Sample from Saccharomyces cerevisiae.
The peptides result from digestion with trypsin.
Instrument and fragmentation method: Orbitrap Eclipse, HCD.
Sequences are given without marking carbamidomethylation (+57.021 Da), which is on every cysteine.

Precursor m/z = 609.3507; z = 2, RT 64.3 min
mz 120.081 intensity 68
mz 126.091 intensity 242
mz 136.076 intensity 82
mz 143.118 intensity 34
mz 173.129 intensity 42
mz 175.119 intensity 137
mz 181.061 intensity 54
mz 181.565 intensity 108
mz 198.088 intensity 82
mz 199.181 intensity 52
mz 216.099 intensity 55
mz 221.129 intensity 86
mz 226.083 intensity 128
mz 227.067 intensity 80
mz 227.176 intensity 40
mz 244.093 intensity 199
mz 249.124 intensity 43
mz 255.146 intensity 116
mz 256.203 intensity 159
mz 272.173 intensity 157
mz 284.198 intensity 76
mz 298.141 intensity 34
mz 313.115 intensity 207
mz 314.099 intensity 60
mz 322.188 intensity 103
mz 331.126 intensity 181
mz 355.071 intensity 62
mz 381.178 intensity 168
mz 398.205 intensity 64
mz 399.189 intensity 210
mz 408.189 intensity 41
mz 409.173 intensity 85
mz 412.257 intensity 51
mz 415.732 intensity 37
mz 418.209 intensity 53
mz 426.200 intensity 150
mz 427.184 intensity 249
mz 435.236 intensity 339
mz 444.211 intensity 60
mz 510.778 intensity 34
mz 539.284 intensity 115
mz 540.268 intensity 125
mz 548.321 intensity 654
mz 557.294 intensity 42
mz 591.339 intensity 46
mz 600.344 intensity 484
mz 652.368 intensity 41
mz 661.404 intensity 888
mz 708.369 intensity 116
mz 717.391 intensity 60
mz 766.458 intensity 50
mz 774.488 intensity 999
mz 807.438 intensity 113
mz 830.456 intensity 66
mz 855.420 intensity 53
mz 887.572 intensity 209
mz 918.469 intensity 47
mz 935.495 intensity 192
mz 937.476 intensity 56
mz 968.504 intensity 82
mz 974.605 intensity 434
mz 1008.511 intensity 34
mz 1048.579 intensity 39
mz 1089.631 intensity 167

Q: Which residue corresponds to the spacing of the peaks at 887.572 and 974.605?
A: Here the gap is 87.033, a match for serine (S) with its residue mass of 87.032.

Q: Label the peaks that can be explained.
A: 175.119 -> y(1), 272.173 -> y(2), 435.236 -> y(3), 548.321 -> y(4), 661.404 -> y(5), 774.488 -> y(6), 887.572 -> y(7), 974.605 -> y(8), 1089.631 -> y(9), 244.093 -> b(2), 331.126 -> b(3), 444.211 -> b(4), 557.294 -> b(5), 255.146 -> y(2)-NH3, 418.209 -> y(3)-NH3, 226.083 -> b(2)-H2O, 227.067 -> b(2)-NH3, 313.115 -> b(3)-H2O, 314.099 -> b(3)-NH3, 426.200 -> b(4)-H2O, 427.184 -> b(4)-NH3, 539.284 -> b(5)-H2O, 540.268 -> b(5)-NH3, 652.368 -> b(6)-H2O, 216.099 -> a(2), 600.344 -> p-H2O++, 199.181 -> IL-CO internal, 227.176 -> IL internal, 136.076 -> imm(Y)

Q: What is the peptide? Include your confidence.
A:
  QDSILIIYPR: high, 99%